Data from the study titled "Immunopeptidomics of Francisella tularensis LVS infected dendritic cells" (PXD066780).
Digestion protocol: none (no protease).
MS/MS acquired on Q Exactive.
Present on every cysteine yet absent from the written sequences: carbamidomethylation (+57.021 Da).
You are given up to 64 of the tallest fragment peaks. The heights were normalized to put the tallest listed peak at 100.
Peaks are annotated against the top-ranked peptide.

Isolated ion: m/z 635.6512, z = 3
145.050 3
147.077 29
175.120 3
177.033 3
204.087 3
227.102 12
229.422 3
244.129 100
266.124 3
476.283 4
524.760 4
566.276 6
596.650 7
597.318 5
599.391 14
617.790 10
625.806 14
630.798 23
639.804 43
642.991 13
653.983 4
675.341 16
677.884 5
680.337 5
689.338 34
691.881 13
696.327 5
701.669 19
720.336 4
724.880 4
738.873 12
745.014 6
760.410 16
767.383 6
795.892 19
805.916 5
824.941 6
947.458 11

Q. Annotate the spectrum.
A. 147.077 y1 +Q, 244.129 y2 +P, 947.458 b9, 524.760 b10++ +T, 639.804 b12++ +TE, 689.338 b13++ +V, 738.873 b14++ +V, 767.383 b15++ +G, 795.892 b16++ +G, 227.102 y2-NH3, 696.327 b7-NH3, 566.276 b11-H2O++, 630.798 b12-H2O++, 680.337 b13-H2O++, 266.124 int. AGH

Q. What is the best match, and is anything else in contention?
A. GAGHFRSPHTTEVVGGAPQ
Estimated probability: 99%

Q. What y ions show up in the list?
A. y1 and y2.